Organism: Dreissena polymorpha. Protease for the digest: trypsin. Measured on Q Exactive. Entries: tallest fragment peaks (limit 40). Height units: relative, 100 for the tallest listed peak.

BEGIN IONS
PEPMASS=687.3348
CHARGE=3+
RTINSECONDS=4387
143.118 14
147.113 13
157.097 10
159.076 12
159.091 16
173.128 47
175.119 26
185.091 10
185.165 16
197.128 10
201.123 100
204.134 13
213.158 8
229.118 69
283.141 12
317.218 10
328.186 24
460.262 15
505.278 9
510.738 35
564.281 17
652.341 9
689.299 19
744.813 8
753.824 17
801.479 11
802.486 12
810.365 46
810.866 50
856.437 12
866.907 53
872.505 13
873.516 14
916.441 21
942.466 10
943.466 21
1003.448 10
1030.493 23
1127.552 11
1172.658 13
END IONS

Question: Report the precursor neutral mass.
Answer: It comes to 2058.983 Da, via (m/z − 1.00728) × 3.

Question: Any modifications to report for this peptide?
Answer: No modifications to list.

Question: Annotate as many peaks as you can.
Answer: 175.119 (y1 +R); 460.262 (y3 +RE); 510.738 (y7++); 689.299 (y10++ +NQD); 753.824 (y11++ +E); 810.365 (y12++ +L); 866.907 (y13++ +I); 916.441 (y14++ +V); 229.118 (b2 +DL); 328.186 (b3 +V); 1003.448 (y7-NH3); 744.813 (y11-H2O++); 201.123 (a2); 1030.493 (precursor++); 185.165 (LV-CO internal); 213.158 (LV internal); 159.091 (W immonium); 810.866 (y12++ iso1)

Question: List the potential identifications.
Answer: DLVILENQDWMQDRER
How sure: 99%

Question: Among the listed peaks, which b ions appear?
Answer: b2 and b3.